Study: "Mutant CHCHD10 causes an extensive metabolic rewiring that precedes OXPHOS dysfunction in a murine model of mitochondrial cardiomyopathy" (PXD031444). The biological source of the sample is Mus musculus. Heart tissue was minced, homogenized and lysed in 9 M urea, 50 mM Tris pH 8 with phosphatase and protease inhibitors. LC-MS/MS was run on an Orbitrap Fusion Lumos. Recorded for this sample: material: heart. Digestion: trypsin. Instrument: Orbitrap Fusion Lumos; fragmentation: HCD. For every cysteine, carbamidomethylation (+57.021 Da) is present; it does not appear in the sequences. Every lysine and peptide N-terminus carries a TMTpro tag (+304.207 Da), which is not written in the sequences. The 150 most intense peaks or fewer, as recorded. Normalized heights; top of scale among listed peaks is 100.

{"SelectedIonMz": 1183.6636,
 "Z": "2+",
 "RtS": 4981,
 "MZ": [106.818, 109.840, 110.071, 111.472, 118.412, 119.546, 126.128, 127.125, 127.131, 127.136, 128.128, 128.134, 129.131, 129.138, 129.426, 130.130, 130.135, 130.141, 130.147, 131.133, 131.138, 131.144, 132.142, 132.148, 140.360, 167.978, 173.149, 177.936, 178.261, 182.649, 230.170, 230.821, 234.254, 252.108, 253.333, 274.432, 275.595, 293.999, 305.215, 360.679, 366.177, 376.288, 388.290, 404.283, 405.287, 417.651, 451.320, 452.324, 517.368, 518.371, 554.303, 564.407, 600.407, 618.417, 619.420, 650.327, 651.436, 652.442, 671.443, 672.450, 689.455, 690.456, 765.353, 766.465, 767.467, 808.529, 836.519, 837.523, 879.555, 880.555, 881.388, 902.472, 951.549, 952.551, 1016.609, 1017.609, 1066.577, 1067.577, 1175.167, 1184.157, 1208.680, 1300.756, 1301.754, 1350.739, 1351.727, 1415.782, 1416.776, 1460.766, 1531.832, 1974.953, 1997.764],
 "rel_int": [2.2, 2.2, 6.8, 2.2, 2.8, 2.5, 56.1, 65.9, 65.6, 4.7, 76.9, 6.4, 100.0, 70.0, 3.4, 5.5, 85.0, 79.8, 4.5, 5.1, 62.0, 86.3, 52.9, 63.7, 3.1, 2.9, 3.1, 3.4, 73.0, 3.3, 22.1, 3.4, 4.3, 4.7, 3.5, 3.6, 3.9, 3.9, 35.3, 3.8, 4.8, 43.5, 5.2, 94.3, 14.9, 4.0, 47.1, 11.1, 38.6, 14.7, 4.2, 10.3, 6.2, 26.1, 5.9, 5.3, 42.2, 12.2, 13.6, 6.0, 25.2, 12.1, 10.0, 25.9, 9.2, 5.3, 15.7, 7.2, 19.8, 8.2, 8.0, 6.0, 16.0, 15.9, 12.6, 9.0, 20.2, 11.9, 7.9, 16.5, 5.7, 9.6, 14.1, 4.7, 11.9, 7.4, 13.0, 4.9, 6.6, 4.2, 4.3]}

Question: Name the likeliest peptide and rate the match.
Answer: VITAFN(deam)DGLNHLDSLK (confidence 0.99)

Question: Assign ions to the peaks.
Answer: immonium H at 110.071; reporter at 126.128; reporter at 127.125; reporter at 127.131; reporter at 127.136; reporter at 128.128; reporter at 128.134; reporter at 129.131; reporter at 129.138; reporter at 130.130; reporter at 130.135; reporter at 130.141; reporter at 130.147; reporter at 131.133; reporter at 131.138; reporter at 131.144; reporter at 132.142; reporter at 132.148; int(NH) at 252.108; tag ion at 305.215; int(HLD) at 366.177; a(1) at 376.288; b(1) at 404.283; b(1) isotope at 405.287; y(1) at 451.320; y(1) isotope at 452.324; b(2) at 517.368; b(2) isotope at 518.371; y(2) at 564.407; b(3)-H2O at 600.407; b(3) at 618.417; b(3) isotope at 619.420; y(3) at 651.436; y(3) isotope at 652.442; b(4)-H2O at 671.443; b(4)-H2O isotope at 672.450; b(4) at 689.455; b(4) isotope at 690.456; y(4) at 766.465; y(4) isotope at 767.467; a(5) at 808.529; b(5) at 836.519; b(5) isotope at 837.523; y(5) at 879.555; y(5) isotope at 880.555; b(6) at 951.549; b(6) isotope at 952.551; y(6) at 1016.609; y(6) isotope at 1017.609; b(7) at 1066.577; b(7) isotope at 1067.577; p-NH3 2+ at 1175.167; y(9) at 1300.756; y(9) isotope at 1301.754; b(10) at 1350.739; y(10) at 1415.782

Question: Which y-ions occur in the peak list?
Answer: y1, y2, y3, y4, y5, y6, y9 and y10.

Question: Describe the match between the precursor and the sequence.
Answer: Error -0.5 ppm vs. calculated m/z 1183.6642.